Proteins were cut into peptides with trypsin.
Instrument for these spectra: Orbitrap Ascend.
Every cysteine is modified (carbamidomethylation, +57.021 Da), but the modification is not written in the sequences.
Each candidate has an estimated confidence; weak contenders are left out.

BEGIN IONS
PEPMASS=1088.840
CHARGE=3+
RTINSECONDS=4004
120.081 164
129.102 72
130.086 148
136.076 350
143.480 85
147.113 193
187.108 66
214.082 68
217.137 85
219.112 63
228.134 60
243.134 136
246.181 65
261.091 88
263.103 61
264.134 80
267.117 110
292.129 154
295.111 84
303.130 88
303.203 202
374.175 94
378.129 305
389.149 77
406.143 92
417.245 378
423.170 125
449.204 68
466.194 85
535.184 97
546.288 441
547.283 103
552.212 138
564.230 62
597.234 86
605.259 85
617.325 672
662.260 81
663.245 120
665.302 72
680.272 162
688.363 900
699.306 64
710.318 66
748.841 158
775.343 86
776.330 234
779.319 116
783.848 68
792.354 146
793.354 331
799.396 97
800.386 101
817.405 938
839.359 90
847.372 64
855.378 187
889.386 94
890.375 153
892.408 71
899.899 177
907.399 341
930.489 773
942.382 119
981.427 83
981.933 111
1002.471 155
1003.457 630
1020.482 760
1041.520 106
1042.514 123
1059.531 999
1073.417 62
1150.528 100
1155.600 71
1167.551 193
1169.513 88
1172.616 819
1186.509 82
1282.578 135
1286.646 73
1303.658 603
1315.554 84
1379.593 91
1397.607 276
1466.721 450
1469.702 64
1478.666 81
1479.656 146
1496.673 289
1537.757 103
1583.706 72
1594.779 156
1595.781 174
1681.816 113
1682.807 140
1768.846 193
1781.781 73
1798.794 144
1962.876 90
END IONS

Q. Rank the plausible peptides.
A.
#1 QYMEQLNIFDDVSSGAYMLELEAAENGVK (0.99)

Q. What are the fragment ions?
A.
120.081: imm F
129.102: y1-H2O
130.086: y1-NH3
136.076: imm Y
147.113: y1
187.108: int. VS
228.134: int. LN
243.134: int. LE
246.181: y2
261.091: int. ME
263.103: int. FD
264.134: a2
267.117: int. YM-CO
292.129: b2
295.111: int. YM
303.130: int. SSGA
303.203: y3
374.175: int. MLE
378.129: int. FDD
389.149: int. MEQ
406.143: b3-NH3
417.245: y4
423.170: b3
535.184: b4-NH3
546.288: y5
552.212: b4
617.325: y6
662.260: b5-H2O
663.245: b5-NH3
680.272: b5
688.363: y7
775.343: b6-H2O
776.330: b6-NH3
793.354: b6
799.396: y8-H2O
800.386: y8-NH3
817.405: y8
889.386: b7-H2O
890.375: b7-NH3
907.399: b7
930.489: y9
1002.471: b8-H2O
1003.457: b8-NH3
1020.482: b8
1041.520: y10-H2O
1042.514: y10-NH3
1059.531: y10
1150.528: b9-NH3
1167.551: b9
1172.616: y11
1282.578: b10
1303.658: y12
1379.593: b11-H2O
1397.607: b11
1466.721: y13
1478.666: b12-H2O
1479.656: b12-NH3
1496.673: b12
1537.757: y14
1583.706: b13
1594.779: y15
1595.781: y15 isotope
1681.816: y16
1682.807: y16 isotope
1768.846: y17
1781.781: b16-NH3
1798.794: b16

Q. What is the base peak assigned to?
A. m/z 1059.531: y10, the last 10 residues (ELEAAENGVK), charge 1+.

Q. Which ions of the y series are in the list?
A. y1, y2, y3, y4, y5, y6, y7, y8, y9, y10, y11, y12, y13, y14, y15, y16 and y17.

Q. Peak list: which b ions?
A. b2, b3, b4, b5, b6, b7, b8, b9, b10, b11, b12, b13 and b16.